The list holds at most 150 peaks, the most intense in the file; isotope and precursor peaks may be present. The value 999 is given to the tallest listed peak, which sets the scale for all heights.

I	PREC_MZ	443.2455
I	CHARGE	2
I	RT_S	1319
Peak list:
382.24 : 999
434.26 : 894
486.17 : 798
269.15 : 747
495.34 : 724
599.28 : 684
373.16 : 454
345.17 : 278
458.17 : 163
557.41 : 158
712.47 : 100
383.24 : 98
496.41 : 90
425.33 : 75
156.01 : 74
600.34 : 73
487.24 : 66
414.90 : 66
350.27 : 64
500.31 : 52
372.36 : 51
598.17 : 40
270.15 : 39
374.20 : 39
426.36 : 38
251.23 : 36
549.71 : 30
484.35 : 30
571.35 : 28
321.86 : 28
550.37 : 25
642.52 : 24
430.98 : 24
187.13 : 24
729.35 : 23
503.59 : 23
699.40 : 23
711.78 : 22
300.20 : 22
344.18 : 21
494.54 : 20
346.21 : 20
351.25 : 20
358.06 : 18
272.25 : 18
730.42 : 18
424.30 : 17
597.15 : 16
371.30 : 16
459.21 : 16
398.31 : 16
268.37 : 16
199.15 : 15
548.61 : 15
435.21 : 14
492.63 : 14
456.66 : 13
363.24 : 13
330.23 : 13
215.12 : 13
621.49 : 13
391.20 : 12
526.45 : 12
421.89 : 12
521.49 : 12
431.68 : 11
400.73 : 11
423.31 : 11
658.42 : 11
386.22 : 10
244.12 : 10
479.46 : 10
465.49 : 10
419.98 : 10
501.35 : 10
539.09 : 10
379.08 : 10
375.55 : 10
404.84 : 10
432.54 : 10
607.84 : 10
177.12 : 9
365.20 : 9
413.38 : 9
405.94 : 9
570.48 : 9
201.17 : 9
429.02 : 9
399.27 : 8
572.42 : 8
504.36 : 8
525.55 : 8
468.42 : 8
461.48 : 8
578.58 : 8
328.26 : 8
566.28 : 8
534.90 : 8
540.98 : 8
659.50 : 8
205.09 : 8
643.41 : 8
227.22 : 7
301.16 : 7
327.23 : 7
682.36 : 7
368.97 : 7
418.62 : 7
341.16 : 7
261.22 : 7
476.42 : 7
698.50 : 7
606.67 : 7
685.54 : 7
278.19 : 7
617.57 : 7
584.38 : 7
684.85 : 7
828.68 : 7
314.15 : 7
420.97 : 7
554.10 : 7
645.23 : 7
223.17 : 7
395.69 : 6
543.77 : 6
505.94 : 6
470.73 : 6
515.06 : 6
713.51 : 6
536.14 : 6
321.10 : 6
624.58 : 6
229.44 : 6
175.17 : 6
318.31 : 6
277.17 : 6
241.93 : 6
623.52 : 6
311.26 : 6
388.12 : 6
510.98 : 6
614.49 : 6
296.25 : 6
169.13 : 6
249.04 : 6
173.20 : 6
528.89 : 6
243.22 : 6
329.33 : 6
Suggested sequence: EGGFLLLH
Conf.: firm, 99%
Elemental formula: C42H64N10O11 | Calculated mass: 884.4756 Da | Precursor error: +1.0 ppm | Backbone bonds with an ion: 6 of 7 | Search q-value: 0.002 | Observed mass: 884.476 Da
Ion assignments: y3 382.24, parent-H2O 2+ 434.26, b5-H2O 486.17, y2 269.15, y4 495.34, b6-H2O 599.28, b4-H2O 373.16, b7-H2O 712.47, y3 M+1 383.24, y4 M+1 496.41, y1 156.01, b6-H2O M+1 600.34, b5-H2O M+1 487.24, y6 2+ 350.27, b4-H2O M+1 374.20, y2-H2O 251.23, y5 2+ 321.86, y5 642.52, b2 187.13, y6 699.40, y5 M+1 643.41, b7-H2O M+1 713.51

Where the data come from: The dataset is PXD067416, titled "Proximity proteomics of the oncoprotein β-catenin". Sample from Homo sapiens. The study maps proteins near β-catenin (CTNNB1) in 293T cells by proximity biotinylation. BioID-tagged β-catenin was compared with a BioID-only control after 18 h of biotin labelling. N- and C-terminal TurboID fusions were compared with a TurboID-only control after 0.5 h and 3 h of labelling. Experimental condition: strain: HEK293T; material: cells, streptavidin pull-down of biotinylated proteins; treatment: biotin; dose: 50 µM biotin; time: 18 h biotin labelling; medium: DMEM with 10% fetal bovine serum. The proteins were cleaved with trypsin. Mass spectrometer: LTQ Orbitrap Velos. Fragmentation method: CID. Expect fragment mass errors of up to 0.5 m/z.